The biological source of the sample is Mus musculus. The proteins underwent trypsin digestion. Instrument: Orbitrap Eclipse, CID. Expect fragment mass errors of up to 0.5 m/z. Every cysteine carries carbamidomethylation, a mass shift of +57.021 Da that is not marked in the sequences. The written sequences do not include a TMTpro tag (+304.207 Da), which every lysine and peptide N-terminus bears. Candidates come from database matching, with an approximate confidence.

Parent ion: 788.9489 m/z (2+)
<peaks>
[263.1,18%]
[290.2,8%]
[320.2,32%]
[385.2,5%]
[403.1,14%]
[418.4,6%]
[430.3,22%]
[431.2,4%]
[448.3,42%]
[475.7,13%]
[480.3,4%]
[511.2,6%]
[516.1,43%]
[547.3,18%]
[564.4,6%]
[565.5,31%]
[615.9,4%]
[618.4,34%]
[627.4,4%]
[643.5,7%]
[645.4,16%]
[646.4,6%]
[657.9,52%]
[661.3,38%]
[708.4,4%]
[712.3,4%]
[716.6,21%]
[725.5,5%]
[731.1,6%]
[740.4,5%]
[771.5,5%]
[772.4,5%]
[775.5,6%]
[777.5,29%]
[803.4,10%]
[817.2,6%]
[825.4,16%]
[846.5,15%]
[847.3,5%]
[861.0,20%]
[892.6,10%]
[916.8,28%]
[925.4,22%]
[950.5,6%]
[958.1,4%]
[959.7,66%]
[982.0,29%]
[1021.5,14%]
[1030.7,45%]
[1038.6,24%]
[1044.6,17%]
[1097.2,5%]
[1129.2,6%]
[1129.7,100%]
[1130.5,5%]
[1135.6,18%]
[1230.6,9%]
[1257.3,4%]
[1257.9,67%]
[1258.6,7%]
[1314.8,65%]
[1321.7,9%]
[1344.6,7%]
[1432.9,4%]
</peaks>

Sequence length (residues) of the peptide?
The peptide has 12 residues.

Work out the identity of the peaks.
263.1 is y2 | 320.2 is y3 | 448.3 is y4 | 547.3 is y5 | 618.4 is y6 | 1044.6 is y10 | 775.5 is b4 | 846.5 is b5 | 959.7 is b6 | 1030.7 is b7 | 1129.7 is b8 | 1257.9 is b9 | 1314.8 is b10 | 430.3 is y4-H2O | 847.3 is b5 isotope | 1130.5 is b8 isotope

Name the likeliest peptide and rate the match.
VEIEAIAVQGPF - 99%

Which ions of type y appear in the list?
y2, y3, y4, y5, y6 and y10.

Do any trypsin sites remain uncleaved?
Missed cleavages: none.

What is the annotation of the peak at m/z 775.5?
The ion at m/z 775.5 is b4, corresponding to the first 4 residues (VEIE), charge 1+.